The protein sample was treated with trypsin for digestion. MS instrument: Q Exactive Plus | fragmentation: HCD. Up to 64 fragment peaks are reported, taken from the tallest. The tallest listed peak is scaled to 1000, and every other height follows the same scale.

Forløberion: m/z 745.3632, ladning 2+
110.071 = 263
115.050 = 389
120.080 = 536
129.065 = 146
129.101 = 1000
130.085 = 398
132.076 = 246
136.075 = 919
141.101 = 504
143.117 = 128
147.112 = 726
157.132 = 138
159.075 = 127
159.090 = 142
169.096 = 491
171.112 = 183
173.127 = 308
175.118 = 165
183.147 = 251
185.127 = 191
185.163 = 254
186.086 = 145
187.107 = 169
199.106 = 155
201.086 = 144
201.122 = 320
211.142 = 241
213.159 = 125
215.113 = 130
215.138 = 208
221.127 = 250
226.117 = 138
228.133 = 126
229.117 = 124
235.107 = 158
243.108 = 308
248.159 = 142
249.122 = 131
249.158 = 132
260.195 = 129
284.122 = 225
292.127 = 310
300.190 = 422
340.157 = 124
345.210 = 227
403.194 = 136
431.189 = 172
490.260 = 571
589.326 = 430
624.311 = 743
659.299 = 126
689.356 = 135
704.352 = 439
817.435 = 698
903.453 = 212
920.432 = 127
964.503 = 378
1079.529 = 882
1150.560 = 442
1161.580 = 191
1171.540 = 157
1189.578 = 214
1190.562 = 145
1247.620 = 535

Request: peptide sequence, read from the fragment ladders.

Precursor record: m/z 745.3632 | charge 2+ | neutral mass 1488.712 Da.

The y-ion series, read from the C-terminus, with a start of 19.018 (water plus a proton):
y1 147.112: +128.094 = K
y2 248.159: +101.047 = T
y 490.260: +242.101 = maybe N + Q; order not shown
y 589.326: +99.066 = V
y 704.352: +115.026 = D
y 817.435: +113.083 = L/I
y 964.503: +147.068 = F
y 1079.529: +115.026 = maybe D
y 1150.560: +71.031 = A
y 1247.620: +97.060 = P
Final y -> MH+: 242.10 = maybe N + Q; order not shown

Starting from a proton (1.007), the b series reads from the N-terminus:
b 115.050: +114.043 = maybe N, or G + G
b 243.108: +128.058 = Q
b 340.157: +97.049 = P
b 1171.540: +831.383 = a gap that this step does not resolve
Interval from the last b ion to the full peptide (MH+ less H2O): 300.17 = a gap that this step does not resolve

Joining the ladders at b 1171.540 and y 490.260: 171.07 = maybe G + N; order not shown
Joining the ladders at b 1171.540 and y 248.159: 71.03 = A

The steps fix [114.043]QPA[115.026]FLDV[171.07]ATK, where a mass stands for residues that they leave open. Each L may be isoleucine.

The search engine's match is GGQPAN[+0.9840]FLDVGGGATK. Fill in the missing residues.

- GG: calculated 114.043, observed 114.043
- N[+0.9840]: calculated 115.027, observed 115.026
- GGG: calculated 171.064, observed 171.07
Calculated mass 1488.721 Da; observed 1488.712 Da.

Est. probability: 90%
Fragment ions: 115.050 = b2, 120.080 = immonium F, 129.065 = internal GA, 129.101 = y1-H2O, 130.085 = y1-NH3, 141.101 = internal PA-CO, 147.112 = y1, 169.096 = internal PA, 186.086 = internal GQ, 201.122 = internal LD-CO, 215.113 = a3, 226.117 = internal QP, 229.117 = internal LD, 243.108 = b3, 248.159 = y2, 284.122 = internal PAN[+0.9840], 340.157 = b4, 431.189 = internal PAN[+0.9840]F, 490.260 = y6, 589.326 = y7, 624.311 = y13²⁺, 659.299 = internal PAN[+0.9840]FLD, 704.352 = y8, 817.435 = y9, 964.503 = y10, 1079.529 = y11, 1150.560 = y12, 1171.540 = b13, 1247.620 = y13